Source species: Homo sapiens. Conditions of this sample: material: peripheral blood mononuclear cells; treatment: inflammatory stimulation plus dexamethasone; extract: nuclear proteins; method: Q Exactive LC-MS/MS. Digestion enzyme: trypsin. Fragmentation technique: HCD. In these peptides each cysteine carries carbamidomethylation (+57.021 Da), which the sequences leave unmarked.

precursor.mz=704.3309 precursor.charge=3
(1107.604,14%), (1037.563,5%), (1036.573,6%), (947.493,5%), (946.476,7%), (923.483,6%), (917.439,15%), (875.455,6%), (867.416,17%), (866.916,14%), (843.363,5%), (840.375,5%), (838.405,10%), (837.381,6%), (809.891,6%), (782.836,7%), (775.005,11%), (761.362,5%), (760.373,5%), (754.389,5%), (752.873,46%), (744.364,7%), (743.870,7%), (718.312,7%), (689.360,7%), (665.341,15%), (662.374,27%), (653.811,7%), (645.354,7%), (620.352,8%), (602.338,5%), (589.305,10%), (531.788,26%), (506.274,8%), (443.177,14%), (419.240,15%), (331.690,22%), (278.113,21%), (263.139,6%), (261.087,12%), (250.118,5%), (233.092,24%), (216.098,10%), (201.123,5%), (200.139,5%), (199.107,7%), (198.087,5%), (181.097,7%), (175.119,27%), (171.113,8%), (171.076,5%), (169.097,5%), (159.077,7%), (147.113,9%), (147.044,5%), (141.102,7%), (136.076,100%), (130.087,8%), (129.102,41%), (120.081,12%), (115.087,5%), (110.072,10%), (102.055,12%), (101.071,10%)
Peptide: YNTGGNPTEDVSVN(deam)SRPFR
Est. probability: 0.99
Mods: deamidation on N14 | Formula: C89H135N27O33 | Mass error: -0.3 ppm | Matched intensity: 62% | Source protein: FYN-binding protein 1 (FYB1, O15117) | Location: 4-22 | Protein's organism: Homo sapiens | Observed mass: 2109.971 Da | Residues whose order the peaks leave open: Y1-N2, P7-E9, V11-N14, S15-R16, P17-F18
Matched peaks:
175.119	y1
419.240	y3
662.374	y5
331.690	y5^2
531.788	y9^2
589.305	y10^2
752.873	y13^2
809.891	y14^2
838.405	y15^2
866.916	y16^2
917.439	y17^2
278.113	b2
760.373	y6-NH3
946.476	y8-NH3
743.870	y13-H2O^2
744.364	y13-NH3^2
261.087	b2-NH3
250.118	a2
159.077	TG internal
171.113	PT-CO internal
181.097	PT-H2O internal
198.087	NT-H2O internal
199.107	PT internal
216.098	NT internal
443.177	PTED internal
102.055	imm. E
120.081	imm. F
136.076	imm. Y
867.416	y16^2+i